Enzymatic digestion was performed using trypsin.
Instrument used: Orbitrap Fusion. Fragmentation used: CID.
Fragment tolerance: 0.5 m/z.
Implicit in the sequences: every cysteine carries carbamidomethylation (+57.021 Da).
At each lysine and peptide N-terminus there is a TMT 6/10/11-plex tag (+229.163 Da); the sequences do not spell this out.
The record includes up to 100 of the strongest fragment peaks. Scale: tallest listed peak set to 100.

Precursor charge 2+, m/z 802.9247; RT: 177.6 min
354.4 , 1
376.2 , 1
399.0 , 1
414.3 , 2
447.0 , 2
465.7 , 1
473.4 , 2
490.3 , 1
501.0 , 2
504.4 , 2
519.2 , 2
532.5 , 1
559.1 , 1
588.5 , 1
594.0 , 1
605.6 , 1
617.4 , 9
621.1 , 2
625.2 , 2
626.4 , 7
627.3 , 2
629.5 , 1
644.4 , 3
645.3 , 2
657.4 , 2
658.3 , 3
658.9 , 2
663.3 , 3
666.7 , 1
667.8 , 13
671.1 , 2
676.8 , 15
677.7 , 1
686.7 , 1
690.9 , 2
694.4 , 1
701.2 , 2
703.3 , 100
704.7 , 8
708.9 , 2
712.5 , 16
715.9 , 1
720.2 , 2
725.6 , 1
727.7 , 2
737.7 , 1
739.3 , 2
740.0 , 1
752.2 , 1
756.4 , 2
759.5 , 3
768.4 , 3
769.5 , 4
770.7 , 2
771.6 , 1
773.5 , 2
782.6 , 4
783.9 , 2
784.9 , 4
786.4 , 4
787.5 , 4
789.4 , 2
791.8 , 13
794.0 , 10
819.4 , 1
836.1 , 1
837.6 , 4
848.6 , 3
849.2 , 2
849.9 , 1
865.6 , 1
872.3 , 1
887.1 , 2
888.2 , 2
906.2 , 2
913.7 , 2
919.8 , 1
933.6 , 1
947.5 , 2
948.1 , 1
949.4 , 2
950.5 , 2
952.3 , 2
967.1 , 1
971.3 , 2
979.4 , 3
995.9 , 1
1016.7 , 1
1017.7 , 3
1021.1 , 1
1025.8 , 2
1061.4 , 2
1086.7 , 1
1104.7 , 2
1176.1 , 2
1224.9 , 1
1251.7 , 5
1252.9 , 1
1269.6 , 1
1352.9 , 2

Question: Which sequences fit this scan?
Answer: IALVFEDSFTAY
Match confidence: firm, 99%
Next best: none

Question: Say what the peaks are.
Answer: 414.3 -> b_2 | 626.4 -> b_4 | 627.3 -> b_4 M+1 | 703.3 -> y_6 | 794.0 -> parent-H2O++ | 979.4 -> y_8 | 1017.7 -> b_7 | 1251.7 -> b_9 | 1252.9 -> b_9 M+1